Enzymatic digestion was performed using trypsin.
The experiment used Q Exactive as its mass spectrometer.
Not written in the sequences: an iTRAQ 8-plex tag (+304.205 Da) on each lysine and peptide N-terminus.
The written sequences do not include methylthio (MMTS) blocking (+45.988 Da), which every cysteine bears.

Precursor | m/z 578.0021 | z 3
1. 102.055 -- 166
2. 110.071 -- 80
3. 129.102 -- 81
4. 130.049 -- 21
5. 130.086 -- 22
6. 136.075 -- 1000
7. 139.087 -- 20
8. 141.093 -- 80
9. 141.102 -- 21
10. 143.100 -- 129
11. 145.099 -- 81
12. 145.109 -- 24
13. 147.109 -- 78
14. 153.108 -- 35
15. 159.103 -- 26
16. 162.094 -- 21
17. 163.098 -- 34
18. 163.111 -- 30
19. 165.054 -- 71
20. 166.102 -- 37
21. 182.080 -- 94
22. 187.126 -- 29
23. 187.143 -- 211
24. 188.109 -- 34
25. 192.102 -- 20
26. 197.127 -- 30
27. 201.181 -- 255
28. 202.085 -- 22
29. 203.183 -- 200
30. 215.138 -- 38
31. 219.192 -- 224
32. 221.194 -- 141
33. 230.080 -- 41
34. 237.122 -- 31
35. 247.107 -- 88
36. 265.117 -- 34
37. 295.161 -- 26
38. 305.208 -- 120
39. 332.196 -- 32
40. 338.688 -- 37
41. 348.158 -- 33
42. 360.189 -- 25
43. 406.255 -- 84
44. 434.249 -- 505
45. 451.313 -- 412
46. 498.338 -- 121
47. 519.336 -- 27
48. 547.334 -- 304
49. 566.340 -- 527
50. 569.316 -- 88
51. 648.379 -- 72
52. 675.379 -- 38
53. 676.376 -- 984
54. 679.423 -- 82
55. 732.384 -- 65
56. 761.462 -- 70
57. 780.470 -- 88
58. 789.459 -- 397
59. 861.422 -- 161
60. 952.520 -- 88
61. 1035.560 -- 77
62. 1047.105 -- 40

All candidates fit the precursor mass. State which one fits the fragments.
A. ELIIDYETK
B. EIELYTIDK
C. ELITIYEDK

Which one? B, EIELYTIDK.

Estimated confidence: 0.99
Fragment assignments: 136.075 is immonium Y, 676.376 is b3, 566.340 is y2, 434.249 is b1, 451.313 is y1, 789.459 is b4, 547.334 is b2, 187.143 is internal TI-CO, 102.055 is immonium E, 305.208 is cleaved tag, 780.470 is y4, 247.107 is internal YT-H2O, 952.520 is b5, 406.255 is a1, 679.423 is y3, 1035.560 is b6-H2O, 648.379 is a3, 761.462 is a4, 215.138 is internal TI, 265.117 is internal YT, 237.122 is internal YT-CO, 197.127 is internal TI-H2O, 519.336 is a2